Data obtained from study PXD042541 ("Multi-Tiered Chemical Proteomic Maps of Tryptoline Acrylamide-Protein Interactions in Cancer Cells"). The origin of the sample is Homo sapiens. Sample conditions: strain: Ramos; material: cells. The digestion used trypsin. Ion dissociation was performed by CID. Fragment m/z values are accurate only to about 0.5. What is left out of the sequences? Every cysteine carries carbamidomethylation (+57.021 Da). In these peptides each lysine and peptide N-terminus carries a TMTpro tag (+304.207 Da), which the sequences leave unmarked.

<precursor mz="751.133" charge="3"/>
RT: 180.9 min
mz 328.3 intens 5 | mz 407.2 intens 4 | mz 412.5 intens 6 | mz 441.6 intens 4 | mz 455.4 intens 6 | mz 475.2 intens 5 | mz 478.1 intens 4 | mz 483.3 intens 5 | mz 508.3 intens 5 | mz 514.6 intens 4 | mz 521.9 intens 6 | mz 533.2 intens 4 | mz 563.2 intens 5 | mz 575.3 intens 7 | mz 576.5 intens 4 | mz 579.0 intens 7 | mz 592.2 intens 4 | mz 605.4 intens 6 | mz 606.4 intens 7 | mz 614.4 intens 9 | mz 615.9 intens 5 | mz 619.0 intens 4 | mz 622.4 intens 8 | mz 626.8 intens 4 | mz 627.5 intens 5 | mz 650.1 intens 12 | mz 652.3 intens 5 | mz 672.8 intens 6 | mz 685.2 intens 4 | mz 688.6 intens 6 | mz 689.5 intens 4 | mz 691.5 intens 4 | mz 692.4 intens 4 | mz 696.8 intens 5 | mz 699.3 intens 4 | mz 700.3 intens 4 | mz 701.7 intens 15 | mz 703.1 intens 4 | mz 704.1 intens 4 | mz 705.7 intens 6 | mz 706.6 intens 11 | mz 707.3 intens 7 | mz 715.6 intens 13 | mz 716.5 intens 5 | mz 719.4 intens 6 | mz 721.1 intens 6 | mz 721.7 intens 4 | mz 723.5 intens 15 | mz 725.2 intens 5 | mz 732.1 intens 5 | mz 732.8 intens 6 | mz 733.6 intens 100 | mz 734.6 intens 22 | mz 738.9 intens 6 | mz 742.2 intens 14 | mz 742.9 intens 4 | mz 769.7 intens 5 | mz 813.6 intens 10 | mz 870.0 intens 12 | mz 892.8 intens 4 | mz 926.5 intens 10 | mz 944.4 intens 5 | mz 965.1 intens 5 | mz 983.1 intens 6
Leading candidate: AGPAALSAAAAAALAAALLLLR
Conf.: 0.90
Elemental formula: C96[13C]7H180N26[15N]2O27; Intensity explained: 14%; Bonds covered: 6 of 21; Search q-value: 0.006; Organism: Homo sapiens; Residues whose order the peaks leave open: A1-A12, L19-R22
Fragment assignments:
614.4,b12^2
627.5,y5
650.1,b13^2
706.6,b14^2
742.2,b15^2
870.0,b18^2
926.5,b19^2 or b8-NH3